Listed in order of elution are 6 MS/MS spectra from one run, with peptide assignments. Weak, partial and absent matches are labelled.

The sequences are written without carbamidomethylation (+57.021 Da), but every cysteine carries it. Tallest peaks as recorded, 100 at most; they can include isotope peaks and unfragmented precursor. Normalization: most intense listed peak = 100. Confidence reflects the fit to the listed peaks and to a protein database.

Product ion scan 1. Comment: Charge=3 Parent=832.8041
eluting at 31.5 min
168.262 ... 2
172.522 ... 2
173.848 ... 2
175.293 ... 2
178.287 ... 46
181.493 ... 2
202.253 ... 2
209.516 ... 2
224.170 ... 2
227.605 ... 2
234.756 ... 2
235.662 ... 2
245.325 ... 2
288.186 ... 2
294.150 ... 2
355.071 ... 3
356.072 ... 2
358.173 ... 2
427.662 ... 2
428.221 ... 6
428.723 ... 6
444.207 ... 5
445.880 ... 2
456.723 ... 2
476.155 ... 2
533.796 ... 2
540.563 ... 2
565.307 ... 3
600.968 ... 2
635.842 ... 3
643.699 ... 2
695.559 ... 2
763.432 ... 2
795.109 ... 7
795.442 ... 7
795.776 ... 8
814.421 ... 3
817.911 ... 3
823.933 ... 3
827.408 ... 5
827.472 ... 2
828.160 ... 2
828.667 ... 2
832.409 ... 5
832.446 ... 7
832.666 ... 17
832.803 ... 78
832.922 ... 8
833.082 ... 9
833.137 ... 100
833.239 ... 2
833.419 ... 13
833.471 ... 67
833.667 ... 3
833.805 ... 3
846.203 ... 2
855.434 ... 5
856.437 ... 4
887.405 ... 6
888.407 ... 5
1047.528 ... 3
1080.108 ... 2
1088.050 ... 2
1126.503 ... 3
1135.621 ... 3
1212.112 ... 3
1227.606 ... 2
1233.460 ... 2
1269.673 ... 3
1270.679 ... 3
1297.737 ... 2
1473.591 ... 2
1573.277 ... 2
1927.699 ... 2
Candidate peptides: no confident match

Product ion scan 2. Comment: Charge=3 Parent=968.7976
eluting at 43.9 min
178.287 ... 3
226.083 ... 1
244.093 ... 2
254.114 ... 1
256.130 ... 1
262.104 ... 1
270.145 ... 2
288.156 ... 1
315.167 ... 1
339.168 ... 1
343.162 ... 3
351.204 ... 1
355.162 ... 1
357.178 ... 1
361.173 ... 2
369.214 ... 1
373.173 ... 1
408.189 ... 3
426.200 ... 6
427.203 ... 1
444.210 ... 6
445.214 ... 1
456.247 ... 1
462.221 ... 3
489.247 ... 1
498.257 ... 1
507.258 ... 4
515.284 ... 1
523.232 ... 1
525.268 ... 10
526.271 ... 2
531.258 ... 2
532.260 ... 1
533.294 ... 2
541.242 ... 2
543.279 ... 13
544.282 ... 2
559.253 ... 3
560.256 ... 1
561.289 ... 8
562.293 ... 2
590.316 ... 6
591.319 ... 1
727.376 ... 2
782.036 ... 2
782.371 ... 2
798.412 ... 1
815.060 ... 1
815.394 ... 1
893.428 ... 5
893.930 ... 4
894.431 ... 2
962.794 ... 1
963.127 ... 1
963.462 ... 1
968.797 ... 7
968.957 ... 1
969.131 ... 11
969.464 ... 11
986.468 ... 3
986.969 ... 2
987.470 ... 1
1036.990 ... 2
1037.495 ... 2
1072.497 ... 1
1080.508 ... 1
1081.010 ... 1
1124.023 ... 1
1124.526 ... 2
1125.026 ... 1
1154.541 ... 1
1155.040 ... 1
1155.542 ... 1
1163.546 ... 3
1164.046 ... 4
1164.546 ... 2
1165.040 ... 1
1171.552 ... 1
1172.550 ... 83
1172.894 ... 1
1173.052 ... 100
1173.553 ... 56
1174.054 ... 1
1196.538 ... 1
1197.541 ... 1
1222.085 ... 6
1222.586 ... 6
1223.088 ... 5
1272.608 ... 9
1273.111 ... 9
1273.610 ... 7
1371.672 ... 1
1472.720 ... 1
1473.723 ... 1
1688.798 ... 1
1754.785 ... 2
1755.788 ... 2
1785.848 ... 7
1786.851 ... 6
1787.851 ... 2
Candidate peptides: no reliable match

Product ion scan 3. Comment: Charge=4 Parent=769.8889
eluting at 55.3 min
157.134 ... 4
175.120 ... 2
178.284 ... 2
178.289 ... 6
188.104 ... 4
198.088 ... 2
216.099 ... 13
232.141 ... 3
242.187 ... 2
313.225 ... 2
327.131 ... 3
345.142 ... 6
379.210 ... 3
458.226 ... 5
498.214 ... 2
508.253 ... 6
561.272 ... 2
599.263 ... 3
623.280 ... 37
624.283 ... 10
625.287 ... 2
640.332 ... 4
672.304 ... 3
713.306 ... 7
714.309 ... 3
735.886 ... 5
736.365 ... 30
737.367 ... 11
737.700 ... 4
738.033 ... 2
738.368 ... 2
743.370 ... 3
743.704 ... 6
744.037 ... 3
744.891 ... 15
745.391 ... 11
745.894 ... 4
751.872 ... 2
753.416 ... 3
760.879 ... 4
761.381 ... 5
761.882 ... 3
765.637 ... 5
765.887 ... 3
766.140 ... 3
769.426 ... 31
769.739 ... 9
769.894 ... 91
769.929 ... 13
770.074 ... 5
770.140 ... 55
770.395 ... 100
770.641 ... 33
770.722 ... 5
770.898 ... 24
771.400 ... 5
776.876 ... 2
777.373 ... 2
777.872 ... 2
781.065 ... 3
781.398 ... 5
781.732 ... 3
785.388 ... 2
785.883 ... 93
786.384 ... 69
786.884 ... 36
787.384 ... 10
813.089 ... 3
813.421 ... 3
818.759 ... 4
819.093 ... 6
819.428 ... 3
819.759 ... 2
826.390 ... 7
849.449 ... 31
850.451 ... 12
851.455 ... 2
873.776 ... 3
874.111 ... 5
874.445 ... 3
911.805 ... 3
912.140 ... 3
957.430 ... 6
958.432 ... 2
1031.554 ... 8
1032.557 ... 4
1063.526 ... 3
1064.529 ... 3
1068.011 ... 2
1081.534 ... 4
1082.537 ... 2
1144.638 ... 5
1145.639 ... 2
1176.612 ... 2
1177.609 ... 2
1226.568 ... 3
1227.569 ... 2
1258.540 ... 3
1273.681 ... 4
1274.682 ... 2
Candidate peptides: unassigned

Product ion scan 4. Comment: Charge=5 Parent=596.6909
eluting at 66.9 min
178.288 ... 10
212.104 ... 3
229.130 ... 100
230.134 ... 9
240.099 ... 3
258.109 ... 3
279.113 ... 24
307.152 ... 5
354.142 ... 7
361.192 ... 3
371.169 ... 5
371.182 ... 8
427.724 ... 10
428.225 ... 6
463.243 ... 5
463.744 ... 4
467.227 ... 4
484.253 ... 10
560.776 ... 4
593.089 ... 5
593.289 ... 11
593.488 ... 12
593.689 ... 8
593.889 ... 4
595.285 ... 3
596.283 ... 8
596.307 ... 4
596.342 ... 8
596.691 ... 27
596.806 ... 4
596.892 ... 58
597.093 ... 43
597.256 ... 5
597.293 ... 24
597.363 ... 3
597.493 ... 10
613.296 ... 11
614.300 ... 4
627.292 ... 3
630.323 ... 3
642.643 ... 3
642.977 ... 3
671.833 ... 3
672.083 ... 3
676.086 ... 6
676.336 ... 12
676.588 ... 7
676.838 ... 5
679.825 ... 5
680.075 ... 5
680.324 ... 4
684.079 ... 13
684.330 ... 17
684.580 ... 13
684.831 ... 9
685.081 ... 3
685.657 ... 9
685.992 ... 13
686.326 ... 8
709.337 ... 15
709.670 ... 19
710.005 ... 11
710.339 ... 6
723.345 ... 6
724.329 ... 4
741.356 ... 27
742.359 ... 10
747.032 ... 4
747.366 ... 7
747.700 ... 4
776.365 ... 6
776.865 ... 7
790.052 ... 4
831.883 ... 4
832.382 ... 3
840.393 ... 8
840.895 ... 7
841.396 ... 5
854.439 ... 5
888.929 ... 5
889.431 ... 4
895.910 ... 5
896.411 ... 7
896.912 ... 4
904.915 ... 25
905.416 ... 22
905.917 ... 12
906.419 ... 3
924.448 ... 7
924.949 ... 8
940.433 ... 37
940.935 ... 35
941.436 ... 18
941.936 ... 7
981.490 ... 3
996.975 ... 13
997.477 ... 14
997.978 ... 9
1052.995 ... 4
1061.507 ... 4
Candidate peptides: no confident match

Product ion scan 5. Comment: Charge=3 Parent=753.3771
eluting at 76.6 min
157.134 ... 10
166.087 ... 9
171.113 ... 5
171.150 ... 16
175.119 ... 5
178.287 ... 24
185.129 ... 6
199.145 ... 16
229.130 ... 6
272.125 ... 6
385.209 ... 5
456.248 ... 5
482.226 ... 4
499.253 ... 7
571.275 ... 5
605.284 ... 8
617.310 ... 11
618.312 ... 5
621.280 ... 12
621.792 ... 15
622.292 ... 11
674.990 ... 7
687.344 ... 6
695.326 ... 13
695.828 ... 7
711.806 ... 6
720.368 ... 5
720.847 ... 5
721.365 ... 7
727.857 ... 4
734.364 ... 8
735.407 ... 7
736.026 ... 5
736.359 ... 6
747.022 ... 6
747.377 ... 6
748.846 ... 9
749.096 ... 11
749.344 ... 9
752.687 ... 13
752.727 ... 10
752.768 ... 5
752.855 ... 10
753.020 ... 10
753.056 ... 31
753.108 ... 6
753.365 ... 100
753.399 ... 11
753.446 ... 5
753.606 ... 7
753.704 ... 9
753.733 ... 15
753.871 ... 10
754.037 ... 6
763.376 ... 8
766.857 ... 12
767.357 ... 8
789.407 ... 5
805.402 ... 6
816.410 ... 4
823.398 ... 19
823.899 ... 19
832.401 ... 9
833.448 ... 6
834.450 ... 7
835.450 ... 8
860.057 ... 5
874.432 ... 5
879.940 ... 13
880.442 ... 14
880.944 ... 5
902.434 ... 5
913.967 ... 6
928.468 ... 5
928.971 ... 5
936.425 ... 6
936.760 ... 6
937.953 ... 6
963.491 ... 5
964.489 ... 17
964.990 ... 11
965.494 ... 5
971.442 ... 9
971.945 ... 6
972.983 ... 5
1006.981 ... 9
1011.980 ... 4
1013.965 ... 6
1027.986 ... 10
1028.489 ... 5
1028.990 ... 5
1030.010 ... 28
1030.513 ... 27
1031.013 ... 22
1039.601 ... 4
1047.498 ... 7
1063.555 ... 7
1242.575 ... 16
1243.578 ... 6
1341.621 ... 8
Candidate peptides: none found

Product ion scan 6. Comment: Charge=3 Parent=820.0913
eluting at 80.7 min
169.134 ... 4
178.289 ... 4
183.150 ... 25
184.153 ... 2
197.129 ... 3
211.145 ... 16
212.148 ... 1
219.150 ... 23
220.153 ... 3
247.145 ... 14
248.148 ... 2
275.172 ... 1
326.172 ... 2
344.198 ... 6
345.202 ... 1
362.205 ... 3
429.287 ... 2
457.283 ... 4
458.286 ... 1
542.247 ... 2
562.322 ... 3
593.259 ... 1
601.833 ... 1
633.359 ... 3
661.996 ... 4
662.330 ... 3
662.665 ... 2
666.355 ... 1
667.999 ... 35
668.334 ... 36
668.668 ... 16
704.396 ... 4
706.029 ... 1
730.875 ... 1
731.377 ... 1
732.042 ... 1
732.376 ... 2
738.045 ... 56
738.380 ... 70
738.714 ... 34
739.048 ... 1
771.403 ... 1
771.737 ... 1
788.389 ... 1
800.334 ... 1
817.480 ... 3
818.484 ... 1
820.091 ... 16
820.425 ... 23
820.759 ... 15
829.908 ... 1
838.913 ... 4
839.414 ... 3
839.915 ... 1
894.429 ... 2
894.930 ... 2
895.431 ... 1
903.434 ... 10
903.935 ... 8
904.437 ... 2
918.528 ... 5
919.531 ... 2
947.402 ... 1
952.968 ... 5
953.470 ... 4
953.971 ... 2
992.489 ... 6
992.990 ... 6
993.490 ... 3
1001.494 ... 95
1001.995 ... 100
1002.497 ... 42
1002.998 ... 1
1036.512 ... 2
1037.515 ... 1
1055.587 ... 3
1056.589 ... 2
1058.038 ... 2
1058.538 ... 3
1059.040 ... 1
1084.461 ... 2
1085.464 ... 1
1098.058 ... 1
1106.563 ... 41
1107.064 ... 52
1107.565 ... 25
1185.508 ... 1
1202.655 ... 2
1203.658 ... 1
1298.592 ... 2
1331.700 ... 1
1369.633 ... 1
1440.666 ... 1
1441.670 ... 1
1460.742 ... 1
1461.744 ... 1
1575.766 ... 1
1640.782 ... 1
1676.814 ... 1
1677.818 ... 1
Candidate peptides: no reliable match

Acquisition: The specimen is from Escherichia coli. Recorded for this sample: fraction: peptide SEC fraction 8. The protease used was trypsin. Measured on Orbitrap Fusion Lumos (HCD).